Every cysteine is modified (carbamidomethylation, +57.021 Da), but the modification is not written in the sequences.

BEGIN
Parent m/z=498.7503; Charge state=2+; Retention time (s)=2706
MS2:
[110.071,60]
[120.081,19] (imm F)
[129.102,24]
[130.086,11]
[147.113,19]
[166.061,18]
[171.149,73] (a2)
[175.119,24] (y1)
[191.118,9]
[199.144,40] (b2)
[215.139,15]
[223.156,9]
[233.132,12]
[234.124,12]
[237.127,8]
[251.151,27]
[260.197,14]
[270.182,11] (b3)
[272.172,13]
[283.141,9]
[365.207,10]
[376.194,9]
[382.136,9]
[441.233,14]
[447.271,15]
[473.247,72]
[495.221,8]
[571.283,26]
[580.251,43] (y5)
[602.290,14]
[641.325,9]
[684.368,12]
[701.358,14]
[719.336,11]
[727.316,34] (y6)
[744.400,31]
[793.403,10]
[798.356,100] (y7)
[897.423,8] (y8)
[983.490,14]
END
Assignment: VVAFGSTCR, probability 0.99
Monoisotopic mass: 995.4859 Da
Precursor error: +0.2 ppm
Intensity explained: 39%
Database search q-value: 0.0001
Protein match: Citramalate synthase (GQ588_12945, A0A857DM06)
Protein positions: 80-88
Protein's organism: Dehalobacter restrictus
Measured neutral mass: 995.486 Da
Order taken from the database: G5-C8
Probably co-isolated: M[Oxidation]IIHPGQVEPSNR [z=3] - 376.19 = y3; 473.25 = y4; 602.29 = y5; 701.36 = y6; 793.40 = b7; 983.49 = y9

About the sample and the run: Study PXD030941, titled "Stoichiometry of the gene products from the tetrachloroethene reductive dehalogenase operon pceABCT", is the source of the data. Derived from Dehalobacter restrictus. Digest: trypsin. Instrument and fragmentation method: Orbitrap Exploris 480, HCD.